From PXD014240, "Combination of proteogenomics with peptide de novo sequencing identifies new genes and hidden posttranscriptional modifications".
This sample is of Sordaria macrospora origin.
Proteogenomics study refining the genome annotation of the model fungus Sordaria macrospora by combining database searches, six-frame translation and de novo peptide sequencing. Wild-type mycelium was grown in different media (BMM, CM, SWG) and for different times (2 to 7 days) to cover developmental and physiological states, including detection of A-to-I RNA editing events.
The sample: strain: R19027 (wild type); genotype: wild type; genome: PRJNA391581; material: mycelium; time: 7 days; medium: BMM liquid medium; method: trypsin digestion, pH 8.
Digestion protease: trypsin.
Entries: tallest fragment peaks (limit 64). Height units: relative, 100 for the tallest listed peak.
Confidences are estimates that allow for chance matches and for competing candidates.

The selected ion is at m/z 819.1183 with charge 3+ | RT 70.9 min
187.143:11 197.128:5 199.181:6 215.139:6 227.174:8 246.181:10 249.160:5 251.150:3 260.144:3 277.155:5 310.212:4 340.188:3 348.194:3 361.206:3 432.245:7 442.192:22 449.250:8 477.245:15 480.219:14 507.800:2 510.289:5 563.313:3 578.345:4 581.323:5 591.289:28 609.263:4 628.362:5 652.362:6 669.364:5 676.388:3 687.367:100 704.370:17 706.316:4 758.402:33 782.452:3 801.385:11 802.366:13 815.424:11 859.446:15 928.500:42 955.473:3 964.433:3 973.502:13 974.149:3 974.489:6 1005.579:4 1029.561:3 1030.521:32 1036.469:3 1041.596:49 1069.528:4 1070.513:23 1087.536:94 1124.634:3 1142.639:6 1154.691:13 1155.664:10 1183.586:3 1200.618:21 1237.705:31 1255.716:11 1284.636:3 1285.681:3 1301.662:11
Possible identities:
1) MKHLAAYLLLTLGGNTAPSAADVK - firm, 99%
PTMs: none | Chemical formula: C110H183N29O32S | Calculated monoisotopic mass: 2454.3305 Da | Share of listed intensity explained: 79% | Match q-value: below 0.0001 | Precursor neutral mass: 2454.333 Da
Peaks accounted for: 687.367 [y7] | 1087.536 [y12] | 1041.596 [b9] | 928.500 [b8] | 758.402 [y8] | 1030.521 [y11] | 1237.705 [b11-18] | 1070.513 [y12-17] | 442.192 [internal PSAAD] | 1200.618 [y13] | 859.446 [y9] | 973.502 [y10] | 1154.691 [b10] | 187.143 [internal LT-28] | 1255.716 [b11] | 1301.662 [y14] | 815.424 [b7] | 246.181 [y2] | 227.174 [internal LL] | 432.245 [y4] | 199.181 [internal LL-28] | 215.139 [internal LT] | 652.362 [b6] | 669.364 [y7-18] | 628.362 [b11^2+] | 581.323 [b5] | 277.155 [internal YL] | 249.160 [internal YL-28] | 197.128 [internal LT-18] | 510.289 [b4] | 1069.528 [y12-18] | 563.313 [b5-18] | 1183.586 [y13-17] | 251.150 [internal HL] | 676.388 [b12-17^2+] | 361.206 [y3] | 1284.636 [y14-17] | 955.473 [y10-18] | 348.194 [internal AYL] | 260.144 [b2]